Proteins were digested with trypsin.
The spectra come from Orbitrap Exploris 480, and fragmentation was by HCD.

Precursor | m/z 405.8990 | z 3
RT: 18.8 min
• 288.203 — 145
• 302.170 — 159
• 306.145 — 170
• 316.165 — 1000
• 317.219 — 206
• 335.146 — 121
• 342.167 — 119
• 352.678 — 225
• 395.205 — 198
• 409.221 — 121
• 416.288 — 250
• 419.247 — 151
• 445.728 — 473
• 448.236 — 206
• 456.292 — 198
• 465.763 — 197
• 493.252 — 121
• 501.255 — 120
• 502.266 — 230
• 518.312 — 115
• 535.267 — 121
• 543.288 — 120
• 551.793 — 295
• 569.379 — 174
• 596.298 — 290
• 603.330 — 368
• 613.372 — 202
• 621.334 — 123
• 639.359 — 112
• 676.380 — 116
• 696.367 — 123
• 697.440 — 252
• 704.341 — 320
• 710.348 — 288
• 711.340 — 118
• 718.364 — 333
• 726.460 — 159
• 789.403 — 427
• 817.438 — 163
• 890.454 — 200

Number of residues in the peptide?
11 amino acid residues.

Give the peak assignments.
* 603.33 = y5
* 302.17 = y5²⁺
* 718.36 = y6
* 789.40 = y7
* 395.21 = y7²⁺
* 890.45 = y8
* 445.73 = y8²⁺
* 502.27 = y9²⁺

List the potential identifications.
VLLTADGGWRK
Certainty: 99%

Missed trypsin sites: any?
The peptide has 1, after R10.

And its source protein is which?
Acetyl-coenzyme A synthetase (acsA, A0AAE6FYK7), residues 197 to 207; number of other genes with the same peptide: 1.